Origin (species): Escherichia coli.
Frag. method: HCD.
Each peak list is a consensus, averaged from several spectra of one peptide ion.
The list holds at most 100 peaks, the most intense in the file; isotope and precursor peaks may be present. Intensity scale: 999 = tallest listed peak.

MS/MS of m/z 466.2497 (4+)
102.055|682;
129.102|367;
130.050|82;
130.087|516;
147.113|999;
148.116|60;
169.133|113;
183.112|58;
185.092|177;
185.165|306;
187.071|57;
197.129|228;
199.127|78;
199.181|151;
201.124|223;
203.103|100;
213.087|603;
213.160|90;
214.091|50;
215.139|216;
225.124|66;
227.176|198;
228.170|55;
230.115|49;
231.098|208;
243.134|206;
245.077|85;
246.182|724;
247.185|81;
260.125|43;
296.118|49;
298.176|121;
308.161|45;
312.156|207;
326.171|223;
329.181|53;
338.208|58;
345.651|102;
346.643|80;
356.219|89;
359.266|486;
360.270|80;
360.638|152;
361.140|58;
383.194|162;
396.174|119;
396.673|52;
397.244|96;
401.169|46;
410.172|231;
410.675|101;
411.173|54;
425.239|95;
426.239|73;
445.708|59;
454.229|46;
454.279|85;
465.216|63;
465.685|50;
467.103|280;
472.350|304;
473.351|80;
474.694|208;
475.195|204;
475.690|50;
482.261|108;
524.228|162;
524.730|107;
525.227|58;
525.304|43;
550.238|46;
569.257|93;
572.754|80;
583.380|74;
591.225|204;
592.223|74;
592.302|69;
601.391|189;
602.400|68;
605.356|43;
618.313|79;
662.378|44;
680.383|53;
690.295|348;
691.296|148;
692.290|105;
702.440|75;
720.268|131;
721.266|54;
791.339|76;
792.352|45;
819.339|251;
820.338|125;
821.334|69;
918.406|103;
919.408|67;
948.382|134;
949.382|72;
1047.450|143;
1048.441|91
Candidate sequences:
* VPDIGADEVEITEILVK + a sodium ion in place of a proton (+21.982 Da) (site open): high
Protein's organism: Escherichia coli
What each peak is:
147.113  y1
246.182  y2
102.055  immonium E
130.087  y1-17
359.266  y3
129.102  y1-18
472.350  y4
197.129  b2
326.171  int PDI
312.156  b3
601.391  y5
383.194  int PDIG
1047.450  b10
169.133  a2
482.261  b5
397.244  a4
425.239  b4
1048.441  b10+i
356.219  int EIL
247.185  y2+i
360.270  y3+i
473.351  y4+i
702.440  y6
583.380  y5-18
602.400  y5+i
148.116  y1+i
338.208  int EIL-18
228.170  y2-18
454.229  int PDIGA